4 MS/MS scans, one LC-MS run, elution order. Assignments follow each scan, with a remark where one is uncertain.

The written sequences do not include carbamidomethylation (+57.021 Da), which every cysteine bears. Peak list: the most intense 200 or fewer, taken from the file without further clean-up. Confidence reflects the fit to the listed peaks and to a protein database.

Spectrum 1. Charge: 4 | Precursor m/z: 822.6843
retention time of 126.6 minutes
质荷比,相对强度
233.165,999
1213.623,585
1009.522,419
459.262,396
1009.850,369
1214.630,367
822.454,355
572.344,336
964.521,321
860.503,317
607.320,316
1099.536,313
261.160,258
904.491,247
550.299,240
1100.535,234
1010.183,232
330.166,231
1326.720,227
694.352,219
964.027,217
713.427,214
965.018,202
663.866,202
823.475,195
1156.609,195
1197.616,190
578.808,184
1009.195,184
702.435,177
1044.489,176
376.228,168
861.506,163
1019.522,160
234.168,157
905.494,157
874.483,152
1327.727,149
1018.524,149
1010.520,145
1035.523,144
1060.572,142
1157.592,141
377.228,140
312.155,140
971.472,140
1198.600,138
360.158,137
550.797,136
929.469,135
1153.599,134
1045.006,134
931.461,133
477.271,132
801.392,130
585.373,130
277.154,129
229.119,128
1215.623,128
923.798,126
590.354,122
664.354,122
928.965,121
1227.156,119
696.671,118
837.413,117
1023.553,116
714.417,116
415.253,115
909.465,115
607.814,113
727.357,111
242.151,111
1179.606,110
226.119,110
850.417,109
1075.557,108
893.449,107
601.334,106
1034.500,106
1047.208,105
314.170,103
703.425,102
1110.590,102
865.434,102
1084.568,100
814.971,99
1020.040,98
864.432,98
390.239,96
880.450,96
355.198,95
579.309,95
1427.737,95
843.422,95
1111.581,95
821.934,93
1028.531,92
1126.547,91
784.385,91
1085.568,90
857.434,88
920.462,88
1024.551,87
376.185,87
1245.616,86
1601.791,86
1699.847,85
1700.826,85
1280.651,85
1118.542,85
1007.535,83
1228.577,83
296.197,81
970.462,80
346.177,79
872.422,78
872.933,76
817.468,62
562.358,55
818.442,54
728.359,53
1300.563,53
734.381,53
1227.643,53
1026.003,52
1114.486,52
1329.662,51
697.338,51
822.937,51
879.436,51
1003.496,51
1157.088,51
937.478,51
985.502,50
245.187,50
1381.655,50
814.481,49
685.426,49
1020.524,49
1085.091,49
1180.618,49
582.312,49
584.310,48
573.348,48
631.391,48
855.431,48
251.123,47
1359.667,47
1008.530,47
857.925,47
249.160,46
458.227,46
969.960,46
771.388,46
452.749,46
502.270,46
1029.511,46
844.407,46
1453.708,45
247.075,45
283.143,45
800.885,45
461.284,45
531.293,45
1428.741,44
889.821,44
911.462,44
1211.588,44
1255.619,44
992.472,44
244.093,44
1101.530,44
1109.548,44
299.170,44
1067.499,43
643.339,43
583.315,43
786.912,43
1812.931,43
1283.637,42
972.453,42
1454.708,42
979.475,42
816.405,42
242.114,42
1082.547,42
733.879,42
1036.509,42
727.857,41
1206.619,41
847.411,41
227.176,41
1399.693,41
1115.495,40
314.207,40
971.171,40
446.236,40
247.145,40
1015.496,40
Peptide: FLDEDTIFHLQPSGLFVIGGPQGDAGLTGRK isolated at M+2
Estimated confidence: 85%
Alternatives: FLDEDTIFHLQ(deam)PSGLFVIGGPQGDAGLTGRK isolated at M+1 - 5%
The extra dalton could be deamidation or an isotope peak.
Ion assignments (best match): 233.165 (a2); 234.168 (a2 isotope); 242.114 (PSG internal); 242.151 (AGL internal); 244.093 (GDA internal); 261.160 (b2); 283.143 (GPQ internal); 312.155 (DTI-H2O internal); 330.166 (DTI internal); 355.198 (PSGL internal); 376.185 (b3); 461.284 (y4); 502.270 (PSGLF internal); 550.299 (y11++); 550.797 (y11++ isotope); 578.808 (y12++); 579.309 (y12++ isotope); 601.334 (PSGLFV internal); 607.320 (y13++); 631.391 (y6); 663.866 (y14++); 702.435 (y7); 800.885 (b14++); 801.392 (b14++ isotope); 817.468 (y8); 857.434 (b15++); 874.483 (y9); 964.027 (y20++); 964.521 (y20++ isotope); 965.018 (y20++ 2nd isotope); 971.472 (b17-H2O++); 985.502 (y10-NH3); 1009.195 (y29+++); 1009.522 (y29+++ isotope); 1009.850 (y29+++ 2nd isotope); 1010.183 (y29+++ 3rd isotope); 1019.522 (y21-NH3++); 1028.531 (b18-NH3++); 1047.208 (b30+++); 1082.547 (y11-NH3); 1118.542 (b9); 1156.609 (y12); 1197.616 (b22-H2O++); 1206.619 (b22++); 1213.623 (y13); 1214.630 (y13 isotope); 1215.623 (y13 2nd isotope); 1283.637 (b24-H2O++); 1326.720 (y14); 1327.727 (y14 isotope); 1359.667 (b11)

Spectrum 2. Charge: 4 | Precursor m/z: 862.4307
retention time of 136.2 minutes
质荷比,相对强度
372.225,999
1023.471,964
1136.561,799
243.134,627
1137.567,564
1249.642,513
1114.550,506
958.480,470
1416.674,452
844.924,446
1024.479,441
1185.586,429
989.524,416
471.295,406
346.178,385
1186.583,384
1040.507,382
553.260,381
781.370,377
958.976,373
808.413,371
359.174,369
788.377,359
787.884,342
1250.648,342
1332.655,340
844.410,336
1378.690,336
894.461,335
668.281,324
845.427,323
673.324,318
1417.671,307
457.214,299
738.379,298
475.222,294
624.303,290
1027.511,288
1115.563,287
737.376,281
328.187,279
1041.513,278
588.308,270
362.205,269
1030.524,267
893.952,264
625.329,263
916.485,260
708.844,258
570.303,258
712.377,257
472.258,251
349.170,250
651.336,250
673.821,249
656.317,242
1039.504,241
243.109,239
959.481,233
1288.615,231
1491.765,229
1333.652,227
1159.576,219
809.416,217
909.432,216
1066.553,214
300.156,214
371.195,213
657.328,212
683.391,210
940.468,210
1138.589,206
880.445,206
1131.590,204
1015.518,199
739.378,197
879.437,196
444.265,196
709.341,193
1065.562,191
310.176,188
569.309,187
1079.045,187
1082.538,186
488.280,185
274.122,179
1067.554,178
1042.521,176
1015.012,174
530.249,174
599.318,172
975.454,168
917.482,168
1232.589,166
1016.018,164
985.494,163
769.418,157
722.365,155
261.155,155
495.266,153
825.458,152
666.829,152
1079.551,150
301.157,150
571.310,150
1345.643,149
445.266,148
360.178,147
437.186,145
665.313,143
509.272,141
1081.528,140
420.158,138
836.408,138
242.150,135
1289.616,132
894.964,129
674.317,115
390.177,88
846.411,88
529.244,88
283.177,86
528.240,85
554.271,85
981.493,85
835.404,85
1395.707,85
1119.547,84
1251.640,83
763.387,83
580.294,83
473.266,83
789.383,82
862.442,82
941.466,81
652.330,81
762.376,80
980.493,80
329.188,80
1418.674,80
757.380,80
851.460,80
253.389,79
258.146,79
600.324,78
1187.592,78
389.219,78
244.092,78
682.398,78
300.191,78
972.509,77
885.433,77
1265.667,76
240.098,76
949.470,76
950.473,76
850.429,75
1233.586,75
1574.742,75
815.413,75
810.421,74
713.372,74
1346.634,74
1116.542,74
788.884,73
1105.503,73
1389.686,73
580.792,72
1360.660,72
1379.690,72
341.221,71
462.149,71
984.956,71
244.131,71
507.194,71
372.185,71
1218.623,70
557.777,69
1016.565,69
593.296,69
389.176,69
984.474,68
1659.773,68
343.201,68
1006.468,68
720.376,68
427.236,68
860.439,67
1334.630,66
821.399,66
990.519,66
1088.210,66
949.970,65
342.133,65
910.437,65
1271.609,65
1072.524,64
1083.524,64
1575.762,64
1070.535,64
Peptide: ALDALREFNEEGALEVLNQFASSDLSHVQNK isolated at M+2
Estimated confidence: 99%
Ion assignments: 242.150 (GAL internal); 244.131 (y2-NH3); 261.155 (y2); 300.156 (b3); 371.195 (b4); 372.185 (y10+++); 389.219 (y3); 390.177 (NQF internal); 488.280 (y4); 557.777 (y10++); 580.294 (b10++); 580.792 (b10++ isotope); 593.296 (y11++); 625.329 (y5); 666.829 (y12++); 673.324 (b12++); 673.821 (b12++ isotope); 674.317 (b12++ 2nd isotope); 708.844 (b13++); 709.341 (b13++ isotope); 712.377 (y6); 769.418 (b7); 787.884 (y14++); 821.399 (b15-NH3++); 825.458 (y7); 835.404 (y15-H2O++); 844.410 (y15++); 879.437 (b16++); 885.433 (y16-NH3++); 893.952 (y16++); 894.461 (y16++ isotope); 894.964 (y16++ 2nd isotope); 916.485 (b8); 917.482 (b8 isotope); 940.468 (y8); 941.466 (y8 isotope); 949.470 (y17-H2O++); 949.970 (y17-H2O++ isotope); 950.473 (y17-H2O++ 2nd isotope); 958.480 (y17++); 958.976 (y17++ isotope); 959.481 (y17++ 2nd isotope); 984.474 (b18-NH3++); 1015.012 (y18++); 1015.518 (y18++ isotope); 1016.018 (y18++ 2nd isotope); 1027.511 (y9); 1030.524 (b9); 1070.535 (y20-NH3++); 1079.045 (y20++); 1079.551 (y20++ isotope); 1114.550 (y10); 1115.563 (y10 isotope); 1159.576 (b10); 1185.586 (y11); 1186.583 (y11 isotope); 1187.592 (y11 2nd isotope); 1271.609 (b11-NH3); 1288.615 (b11); 1289.616 (b11 isotope); 1332.655 (y12); 1333.652 (y12 isotope); 1345.643 (b12); 1416.674 (b13); 1417.671 (b13 isotope); 1418.674 (b13 2nd isotope); 1574.742 (y14)

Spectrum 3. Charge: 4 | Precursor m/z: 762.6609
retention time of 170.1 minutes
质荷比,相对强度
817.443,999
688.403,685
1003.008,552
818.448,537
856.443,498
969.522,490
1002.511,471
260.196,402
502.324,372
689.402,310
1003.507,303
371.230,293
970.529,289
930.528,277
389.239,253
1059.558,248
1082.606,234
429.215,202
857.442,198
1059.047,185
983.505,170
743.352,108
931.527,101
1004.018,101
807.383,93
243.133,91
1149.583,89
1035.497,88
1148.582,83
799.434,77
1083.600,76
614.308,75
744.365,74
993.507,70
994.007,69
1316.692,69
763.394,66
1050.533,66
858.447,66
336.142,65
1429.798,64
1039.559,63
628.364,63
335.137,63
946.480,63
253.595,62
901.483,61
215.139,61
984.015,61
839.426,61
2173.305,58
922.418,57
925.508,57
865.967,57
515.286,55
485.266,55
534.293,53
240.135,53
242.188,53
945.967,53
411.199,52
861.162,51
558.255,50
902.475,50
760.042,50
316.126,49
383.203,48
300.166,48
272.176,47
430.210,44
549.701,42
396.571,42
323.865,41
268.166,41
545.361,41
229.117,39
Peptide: IKENEELIIDYEKLASDLLEWIEIK isolated at M+1
Estimated confidence: 99%
Ion assignments: 215.139 (EL-CO internal); 229.117 (ID internal); 242.188 (b2); 243.133 (EL internal); 260.196 (y2); 316.126 (EW internal); 371.230 (b3); 389.239 (y3); 429.215 (LEW internal); 485.266 (b4); 502.324 (y4); 534.293 (YEKL internal); 558.255 (EWIE internal); 614.308 (b5); 688.403 (y5); 689.402 (y5 isotope); 743.352 (b6); 799.434 (y6-H2O); 817.443 (y6); 818.448 (y6 isotope); 839.426 (b7-NH3); 856.443 (b7); 857.442 (b7 isotope); 858.447 (b7 2nd isotope); 865.967 (b14++); 901.483 (b15++); 925.508 (y15++); 930.528 (y7); 931.527 (y7 isotope); 969.522 (b8); 970.529 (b8 isotope); 993.507 (b17-H2O++); 994.007 (b17-H2O++ isotope); 1002.511 (b17++); 1003.008 (b17++ isotope); 1003.507 (b17++ 2nd isotope); 1039.559 (y17++); 1050.533 (b18-NH3++); 1059.047 (b18++); 1059.558 (b18++ isotope); 1082.606 (b9); 1083.600 (b9 isotope); 1316.692 (y11); 1429.798 (y12)

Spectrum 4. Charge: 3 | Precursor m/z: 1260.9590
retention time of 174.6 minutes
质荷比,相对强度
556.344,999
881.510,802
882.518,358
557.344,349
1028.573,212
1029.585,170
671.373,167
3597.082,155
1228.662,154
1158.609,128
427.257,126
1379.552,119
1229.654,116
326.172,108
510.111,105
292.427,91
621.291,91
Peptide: ALELLNYLGALDDN(deam)GDLTELGSMMAEFPLDPQLAK isolated at M+2
Estimated confidence: 30%
Alternatives: ALELLNYLGALDDNGDLTELGSMMAEFPLDPQLAK isolated at M+3 - 25%; ALELLN(deam)YLGALDDNGDLTELGSMMAEFPLDPQLAK isolated at M+2 - 5%
The extra dalton could be deamidation or an isotope peak.
Ion assignments (best match): 326.172 (PLD internal); 427.257 (b4); 556.344 (y5); 557.344 (y5 isotope); 671.373 (y6); 881.510 (y8); 882.518 (y8 isotope); 1028.573 (y9); 1228.662 (y11)

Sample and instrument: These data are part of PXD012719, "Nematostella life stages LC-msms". Organism of origin: Nematostella vectensis. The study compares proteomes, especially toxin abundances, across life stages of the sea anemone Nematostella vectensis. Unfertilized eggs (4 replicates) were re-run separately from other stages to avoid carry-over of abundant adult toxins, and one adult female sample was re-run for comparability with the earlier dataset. The digestion used trypsin. Acquisition details: instrument Q Exactive, fragmentation HCD.